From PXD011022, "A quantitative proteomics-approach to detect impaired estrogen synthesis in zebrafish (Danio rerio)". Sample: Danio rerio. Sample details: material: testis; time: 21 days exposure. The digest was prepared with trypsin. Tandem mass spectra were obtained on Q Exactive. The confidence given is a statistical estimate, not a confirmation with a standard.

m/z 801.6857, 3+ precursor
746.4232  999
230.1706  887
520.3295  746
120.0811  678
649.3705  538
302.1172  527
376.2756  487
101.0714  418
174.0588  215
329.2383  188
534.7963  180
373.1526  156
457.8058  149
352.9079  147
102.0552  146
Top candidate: [Acetyl]-MQAEEQGDFSTDEFPEGSK[TMT6plex], probability 90%
PTMs: acetylation on the N-terminus and a TMT 6/10/11-plex tag on K19
Formula: C99[13C]4H152N23[15N]O40S
Calculated monoisotopic mass: 2402.0423 Da
Intensity explained: 90%
Bond coverage: 7 of 18
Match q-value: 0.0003
From protein: Heterogeneous nuclear ribonucleoprotein D-like isoform X1 (hnrnpdl, A0AC58GJC7)
Position in protein: 1-19
Protein's organism: Danio rerio
Measured neutral mass: 2402.035 Da
Order taken from the database: E4-F14, G17-S18
Fragment assignments:
746.4232  999 = y5
230.1706  887 = cleaved tag
520.3295  746 = y3
120.0811  678 = immonium F
649.3705  538 = y4
302.1172  527 = b2
376.2756  487 = y1
101.0714  418 = immonium Q
174.0588  215 = b1
329.2383  188 = ?
534.7963  180 = ?
373.1526  156 = b3
457.8058  149 = ?
352.9079  147 = ?
102.0552  146 = immonium E